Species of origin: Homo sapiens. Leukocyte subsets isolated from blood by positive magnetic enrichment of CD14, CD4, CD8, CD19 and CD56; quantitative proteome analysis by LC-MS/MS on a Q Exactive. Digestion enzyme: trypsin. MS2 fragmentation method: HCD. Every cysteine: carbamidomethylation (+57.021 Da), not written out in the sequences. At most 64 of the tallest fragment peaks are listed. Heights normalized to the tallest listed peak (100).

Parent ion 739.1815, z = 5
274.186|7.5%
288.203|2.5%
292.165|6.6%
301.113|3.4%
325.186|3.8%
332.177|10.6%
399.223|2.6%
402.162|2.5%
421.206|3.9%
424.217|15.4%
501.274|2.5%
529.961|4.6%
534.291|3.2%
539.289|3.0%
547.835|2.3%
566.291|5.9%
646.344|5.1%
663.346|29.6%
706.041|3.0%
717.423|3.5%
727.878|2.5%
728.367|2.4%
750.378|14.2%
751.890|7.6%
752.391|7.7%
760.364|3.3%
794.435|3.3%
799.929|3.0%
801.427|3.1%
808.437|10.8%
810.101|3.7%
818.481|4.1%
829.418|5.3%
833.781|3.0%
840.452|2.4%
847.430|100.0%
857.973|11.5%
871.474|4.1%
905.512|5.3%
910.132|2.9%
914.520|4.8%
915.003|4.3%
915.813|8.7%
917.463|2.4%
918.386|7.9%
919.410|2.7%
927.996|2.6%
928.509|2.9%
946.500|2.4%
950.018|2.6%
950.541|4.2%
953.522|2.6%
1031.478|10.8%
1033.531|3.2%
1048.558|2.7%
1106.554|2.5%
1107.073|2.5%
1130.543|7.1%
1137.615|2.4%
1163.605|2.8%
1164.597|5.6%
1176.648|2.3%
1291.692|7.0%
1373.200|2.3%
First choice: YKELGEKLSKDPNIVIAKMDATAN(+0.98)DVPSPYEVR
Match confidence: 0.65
Not ruled out: YKELGEKLSKDPNIVIAKMDATANDVPSPYEVR picked at isotope +1 (prob. 0.35)
The extra dalton could be deamidation or an isotope peak.
Organism: Homo sapiens
Peak annotations (top candidate): 274.186 y2 | 292.165 b2 | 325.186 int. PNI | 332.177 y5²⁺ | 421.206 b3 | 424.217 y7²⁺ | 534.291 b4 | 539.289 b14³⁺ | 566.291 y4 | 646.344 b11²⁺ | 663.346 y5 | 750.378 y6 | 751.890 b13²⁺ | 752.391 b13²⁺ M+1 | 799.929 b14-NH3²⁺ | 808.437 b14²⁺ | 829.418 y7-H2O | 847.430 y7 | 857.973 b15²⁺ | 905.512 b16-H2O²⁺ | 914.520 b16²⁺ | 946.500 y8 | 950.018 b17²⁺ | 1048.558 b9 | 1163.605 b21-H2O²⁺ | 1176.648 b10 | 1291.692 b11